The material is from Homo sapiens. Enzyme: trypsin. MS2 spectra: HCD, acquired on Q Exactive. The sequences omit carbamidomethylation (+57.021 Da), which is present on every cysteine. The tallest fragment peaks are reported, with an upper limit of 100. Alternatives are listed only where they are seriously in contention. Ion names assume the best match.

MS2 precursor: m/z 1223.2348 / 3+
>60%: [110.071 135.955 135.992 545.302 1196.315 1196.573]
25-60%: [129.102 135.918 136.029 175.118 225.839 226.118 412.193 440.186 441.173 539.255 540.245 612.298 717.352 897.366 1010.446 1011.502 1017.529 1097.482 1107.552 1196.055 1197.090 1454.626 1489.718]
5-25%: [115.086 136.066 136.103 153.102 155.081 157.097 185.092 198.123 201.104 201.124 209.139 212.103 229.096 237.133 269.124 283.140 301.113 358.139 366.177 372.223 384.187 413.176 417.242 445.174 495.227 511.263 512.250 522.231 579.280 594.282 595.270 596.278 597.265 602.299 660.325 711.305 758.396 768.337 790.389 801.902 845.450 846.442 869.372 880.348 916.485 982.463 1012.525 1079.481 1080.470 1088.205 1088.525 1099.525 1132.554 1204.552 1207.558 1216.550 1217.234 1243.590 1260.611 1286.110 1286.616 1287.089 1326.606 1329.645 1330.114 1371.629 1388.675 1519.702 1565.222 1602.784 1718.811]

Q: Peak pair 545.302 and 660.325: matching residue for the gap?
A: Between the peaks lies a gap of 115.023, matching aspartate (D), for which the residue mass is 115.027.

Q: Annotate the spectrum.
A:
| m/z | ion |
|---|---|
| 175.12 | y1 +R |
| 417.24 | y3 +LE |
| 545.30 | y4 +Q |
| 660.33 | y5 +D |
| 717.35 | y6 +G |
| 845.45 | y7 +K |
| 916.49 | y8 +A |
| 1017.53 | y9 +T |
| 1132.55 | y10 +D |
| 1260.61 | y11 +Q |
| 1388.68 | y12 +Q |
| 1489.72 | y13 +T |
| 1602.78 | y14 +I |
| 801.90 | y14²⁺ |
| 1107.55 | y20²⁺ |
| 1286.11 | y23²⁺ +PME |
| 1329.65 | y24²⁺ +S |
| 1565.22 | y29²⁺ |
| 440.19 | b4 |
| 539.26 | b5 +V |
| 596.28 | b6 +G |
| 711.31 | b7 +N(deam) |
| 768.34 | b8 +G |
| 897.37 | b9 +E |
| 1010.45 | b10 +I |
| 1097.48 | b11 +S |
| 1454.63 | b14 +PME |
| 1204.55 | b23²⁺ |
| 1243.59 | y11-NH3 |
| 1371.63 | y12-NH3 |
| 522.23 | b5-NH3 |
| 880.35 | b9-NH3 |
| 1079.48 | b11-H2O |
| 1080.47 | b11-NH3 |
| 540.25 | b11-H2O²⁺ |
| 1196.06 | b23-NH3²⁺ |
| 412.19 | a4 |
| 511.26 | a5 |
| 869.37 | a9 |
| 1217.23 | p-H2O³⁺ |
| 129.10 | int. VG-CO |
| 157.10 | int. VG |
| 185.09 | int. SP |
| 198.12 | int. PQ-CO |
| 201.12 | int. IS |
| 209.14 | int. HV-CO |
| 226.12 | int. PQ |
| 237.13 | int. HV |
| 283.14 | int. PQG |
| 301.11 | int. GDQ |
| 358.14 | int. PME |
| 384.19 | int. PQGT |
| 445.17 | int. SPME |
| 612.30 | int. PQGTLD |
| 110.07 | H immonium |
| 1286.62 | y23²⁺ isotope |

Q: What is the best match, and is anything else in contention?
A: TSNHVGN(deam)GEISPMEPQGTLDITQQDTAKGDQLER
Confidence: fairly confident, 95%

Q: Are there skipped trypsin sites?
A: The count is 1, after K28.

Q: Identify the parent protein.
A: AT-rich interactive domain-containing protein 2 (ARID2, Q68CP9), residues 1381 to 1414.